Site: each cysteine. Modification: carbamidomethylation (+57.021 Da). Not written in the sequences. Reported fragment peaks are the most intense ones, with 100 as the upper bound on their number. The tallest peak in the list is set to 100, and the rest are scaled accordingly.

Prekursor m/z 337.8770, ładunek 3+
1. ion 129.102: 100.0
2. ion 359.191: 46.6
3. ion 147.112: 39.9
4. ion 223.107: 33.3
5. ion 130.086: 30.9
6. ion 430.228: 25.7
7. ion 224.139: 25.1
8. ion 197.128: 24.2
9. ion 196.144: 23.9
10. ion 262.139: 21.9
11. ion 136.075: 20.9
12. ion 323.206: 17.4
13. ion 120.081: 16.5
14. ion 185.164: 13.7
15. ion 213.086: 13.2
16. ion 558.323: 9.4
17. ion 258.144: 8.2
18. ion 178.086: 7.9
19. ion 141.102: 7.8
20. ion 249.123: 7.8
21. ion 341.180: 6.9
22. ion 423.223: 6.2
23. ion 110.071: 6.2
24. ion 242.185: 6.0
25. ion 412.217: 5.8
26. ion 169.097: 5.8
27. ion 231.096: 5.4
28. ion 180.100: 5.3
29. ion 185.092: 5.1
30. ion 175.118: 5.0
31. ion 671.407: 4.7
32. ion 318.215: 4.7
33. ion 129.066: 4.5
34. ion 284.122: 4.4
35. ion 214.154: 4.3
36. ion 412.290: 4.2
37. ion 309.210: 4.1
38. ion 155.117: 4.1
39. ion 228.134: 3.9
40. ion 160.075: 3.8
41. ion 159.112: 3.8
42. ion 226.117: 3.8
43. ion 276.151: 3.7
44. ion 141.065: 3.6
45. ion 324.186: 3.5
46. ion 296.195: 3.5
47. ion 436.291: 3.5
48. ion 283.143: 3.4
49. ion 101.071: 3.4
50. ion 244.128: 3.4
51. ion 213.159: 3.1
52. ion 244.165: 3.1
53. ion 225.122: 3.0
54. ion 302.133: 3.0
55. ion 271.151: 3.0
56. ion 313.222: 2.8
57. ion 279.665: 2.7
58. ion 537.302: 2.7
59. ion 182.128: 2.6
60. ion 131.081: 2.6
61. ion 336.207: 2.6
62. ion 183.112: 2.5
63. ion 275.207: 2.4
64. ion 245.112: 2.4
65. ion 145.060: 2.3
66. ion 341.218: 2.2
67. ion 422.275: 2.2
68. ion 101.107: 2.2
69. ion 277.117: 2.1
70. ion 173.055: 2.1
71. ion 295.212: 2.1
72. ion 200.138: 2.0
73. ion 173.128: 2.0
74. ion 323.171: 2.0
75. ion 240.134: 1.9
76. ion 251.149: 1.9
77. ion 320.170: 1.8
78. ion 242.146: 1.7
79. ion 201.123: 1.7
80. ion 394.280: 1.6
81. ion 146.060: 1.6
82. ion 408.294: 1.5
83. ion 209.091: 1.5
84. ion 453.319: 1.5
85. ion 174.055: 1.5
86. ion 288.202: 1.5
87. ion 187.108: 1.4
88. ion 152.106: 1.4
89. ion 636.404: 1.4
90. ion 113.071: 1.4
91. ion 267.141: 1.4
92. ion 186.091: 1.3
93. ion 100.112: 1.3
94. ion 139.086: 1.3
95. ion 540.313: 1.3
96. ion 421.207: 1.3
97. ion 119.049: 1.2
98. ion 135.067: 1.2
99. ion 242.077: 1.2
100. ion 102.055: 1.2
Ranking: {"QLVLKAPDK": "very strong"}
Elemental formula: C46H82N12O13
Calculated mass: 1010.6124 Da
Bond coverage: 7 of 8
Organism: Homo sapiens
Neutral mass: 1010.609 Da
Residues the ladder does not order: Q1-L2
Marked peaks: 129.102 (y1-H2O) | 359.191 (y3) | 147.112 (y1) | 130.086 (y1-NH3) | 430.228 (y4) | 224.139 (b2-H2O) | 262.139 (y2) | 323.206 (b3-H2O) | 558.323 (y5) | 341.180 (y3-H2O) | 412.217 (y4-H2O) | 180.100 (y3^2) | 671.407 (y6) | 318.215 (b6-H2O^2) | 284.122 (APD internal) | 214.154 (a2) | 412.290 (VLKA internal) | 436.291 (b4-H2O) | 101.071 (a1) | 244.128 (y2-H2O) | 225.122 (b2-NH3) | 271.151 (y5-NH3^2) | 313.222 (a3) | 279.665 (y5^2) | 336.207 (y6^2) | 245.112 (y2-NH3) | 341.218 (b3) | 101.107 (Imm-K) | 242.146 (b2) | 636.404 (b6-NH3) | 540.313 (y5-H2O)

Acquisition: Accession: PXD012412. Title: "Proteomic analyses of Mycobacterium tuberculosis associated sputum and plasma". Organisms in this study: Mycobacterium tuberculosis and Homo sapiens. Proteomic survey of sputum and blood plasma from people with active tuberculosis, latent tuberculosis and healthy individuals, aiming to find biomarkers that distinguish infection outcomes. Peptides were produced with trypsin as the protease. Instrument: Q Exactive (fragmentation by HCD).